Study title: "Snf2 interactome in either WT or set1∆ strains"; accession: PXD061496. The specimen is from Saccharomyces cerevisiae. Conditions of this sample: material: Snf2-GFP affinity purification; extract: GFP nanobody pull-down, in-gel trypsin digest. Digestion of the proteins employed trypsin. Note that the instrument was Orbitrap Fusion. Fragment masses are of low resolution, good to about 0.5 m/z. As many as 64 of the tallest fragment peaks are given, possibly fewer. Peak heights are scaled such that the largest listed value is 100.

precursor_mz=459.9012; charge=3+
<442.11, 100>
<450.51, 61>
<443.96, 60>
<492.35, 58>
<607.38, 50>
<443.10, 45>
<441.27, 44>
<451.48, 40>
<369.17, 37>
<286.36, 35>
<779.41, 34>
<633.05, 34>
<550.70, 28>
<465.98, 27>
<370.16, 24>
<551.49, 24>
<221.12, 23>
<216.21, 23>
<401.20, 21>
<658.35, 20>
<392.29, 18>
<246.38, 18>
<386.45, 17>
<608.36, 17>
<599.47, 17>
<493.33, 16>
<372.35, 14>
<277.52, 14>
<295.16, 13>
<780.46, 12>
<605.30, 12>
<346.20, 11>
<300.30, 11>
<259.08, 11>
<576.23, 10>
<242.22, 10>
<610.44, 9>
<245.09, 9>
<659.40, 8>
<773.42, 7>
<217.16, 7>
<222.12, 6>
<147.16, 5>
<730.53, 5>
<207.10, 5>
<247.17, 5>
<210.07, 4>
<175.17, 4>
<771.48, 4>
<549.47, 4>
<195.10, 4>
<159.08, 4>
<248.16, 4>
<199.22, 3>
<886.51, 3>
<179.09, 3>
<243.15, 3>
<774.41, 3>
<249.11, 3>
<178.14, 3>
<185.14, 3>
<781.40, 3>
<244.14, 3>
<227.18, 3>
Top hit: IKDEID[Carbamidomethyl]DPFTK (0.90)
Modifications: carbamidomethylation on D6; Molecular formula: C61H96N14O22; Matched intensity: 31%; Bond coverage: 6 of 10; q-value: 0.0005; Protein match: SWI/SNF chromatin-remodeling complex subunit SWI1 (SWI1, P09547); Residues: 891-901; Taxon: Saccharomyces cerevisiae
Interpreted peaks:
147.16  y1 +K
492.35  y4 +PFT
607.38  y5 +D
779.41  y6 +D[Carbamidomethyl]
633.05  y10(2+)
242.22  b2 +IK
599.47  b5 +DEI
300.30  b5(2+)
771.48  b6 +D[Carbamidomethyl]
386.45  b6(2+)
886.51  b7 +D
443.96  b7(2+)
493.33  y4 M+1
608.36  y5 M+1
780.46  y6 M+1